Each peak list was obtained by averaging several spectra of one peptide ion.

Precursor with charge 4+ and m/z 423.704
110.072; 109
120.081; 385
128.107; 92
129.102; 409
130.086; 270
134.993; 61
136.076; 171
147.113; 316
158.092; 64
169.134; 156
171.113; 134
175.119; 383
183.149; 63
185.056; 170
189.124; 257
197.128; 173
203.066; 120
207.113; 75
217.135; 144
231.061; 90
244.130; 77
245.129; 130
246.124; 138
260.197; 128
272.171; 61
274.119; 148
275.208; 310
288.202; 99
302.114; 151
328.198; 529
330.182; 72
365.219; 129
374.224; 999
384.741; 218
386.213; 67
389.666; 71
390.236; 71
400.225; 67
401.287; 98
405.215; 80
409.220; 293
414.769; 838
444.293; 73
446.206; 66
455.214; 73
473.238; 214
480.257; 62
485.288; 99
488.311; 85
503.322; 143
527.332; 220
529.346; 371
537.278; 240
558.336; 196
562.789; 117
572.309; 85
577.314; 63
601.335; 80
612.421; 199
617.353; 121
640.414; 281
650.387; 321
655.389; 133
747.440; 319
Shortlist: {"QHHYETIVM(ox)GASFR": 0.90}
Modified residues: oxidation on M9
Calculated monoisotopic mass: 1690.7886 Da
Matched intensity: 16%
Order not shown by the fragments: Q1-I7, V8-M9, S12-F13
Peaks accounted for:
110.072; 109 imm(H)
120.081; 385 imm(F)
128.107; 92 n/a
129.102; 409 n/a
130.086; 270 n/a
134.993; 61 n/a
136.076; 171 imm(Y)
147.113; 316 n/a
158.092; 64 y1-NH3
169.134; 156 n/a
171.113; 134 n/a
175.119; 383 y1
183.149; 63 n/a
185.056; 170 n/a
189.124; 257 n/a
197.128; 173 n/a
203.066; 120 n/a
207.113; 75 n/a
217.135; 144 n/a
231.061; 90 n/a
244.130; 77 n/a
245.129; 130 n/a
246.124; 138 n/a
260.197; 128 n/a
272.171; 61 n/a
274.119; 148 n/a
275.208; 310 n/a
288.202; 99 n/a
302.114; 151 n/a
328.198; 529 n/a
330.182; 72 n/a
365.219; 129 n/a
374.224; 999 n/a
384.741; 218 n/a
386.213; 67 n/a
389.666; 71 b6-H2O++
390.236; 71 n/a
400.225; 67 n/a
401.287; 98 n/a
405.215; 80 n/a
409.220; 293 y3
414.769; 838 n/a
444.293; 73 n/a
446.206; 66 b7-H2O++
455.214; 73 b7++
473.238; 214 n/a
480.257; 62 y4
485.288; 99 n/a
488.311; 85 n/a
503.322; 143 n/a
527.332; 220 n/a
529.346; 371 n/a
537.278; 240 y5
558.336; 196 n/a
562.789; 117 n/a
572.309; 85 n/a
577.314; 63 n/a
601.335; 80 n/a
612.421; 199 n/a
617.353; 121 n/a
640.414; 281 n/a
650.387; 321 n/a
655.389; 133 n/a
747.440; 319 n/a

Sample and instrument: Sample origin: Escherichia coli. Fragmentation mode: HCD.